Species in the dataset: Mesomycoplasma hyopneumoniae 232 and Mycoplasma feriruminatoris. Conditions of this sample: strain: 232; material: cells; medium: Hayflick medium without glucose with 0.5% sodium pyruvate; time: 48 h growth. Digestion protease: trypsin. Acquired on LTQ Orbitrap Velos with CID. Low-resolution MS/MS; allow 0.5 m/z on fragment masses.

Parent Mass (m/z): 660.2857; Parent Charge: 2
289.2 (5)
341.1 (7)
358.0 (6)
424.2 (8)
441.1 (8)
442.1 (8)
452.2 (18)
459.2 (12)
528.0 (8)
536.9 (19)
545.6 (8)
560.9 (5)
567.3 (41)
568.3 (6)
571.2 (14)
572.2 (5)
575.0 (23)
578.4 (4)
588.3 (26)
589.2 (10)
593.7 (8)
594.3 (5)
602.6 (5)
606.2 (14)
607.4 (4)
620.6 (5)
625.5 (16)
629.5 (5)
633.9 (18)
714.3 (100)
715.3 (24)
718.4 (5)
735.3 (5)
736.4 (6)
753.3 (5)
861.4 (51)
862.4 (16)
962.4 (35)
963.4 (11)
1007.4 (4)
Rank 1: DNQTFFDYNR
Confidence: confident
Lower-ranked matches: n/a
Modifications: none
Formula: C58H78N16O20
Error: -0.7 ppm
Explained intensity: 72%
Bonds covered: 6 of 9
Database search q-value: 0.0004
Measured neutral mass: 1318.557 Da
Stretches of unproven order: D1-Q3, N9-R10
Fragment matches: 714.3 = y5, 861.4 = y6, 567.3 = y4, 962.4 = y7, 588.3 = b5-18, 715.3 = y5 isotope, 536.9 = y8-18^2+, 452.2 = y3, 862.4 = y6 isotope, 606.2 = b5, 459.2 = b4, 963.4 = y7 isotope, 442.1 = b4-17, 441.1 = b4-18, 341.1 = b3-17, 568.3 = y4 isotope, 736.4 = b6-17, 753.3 = b6, 735.3 = b6-18, 289.2 = y2, 607.4 = b5 isotope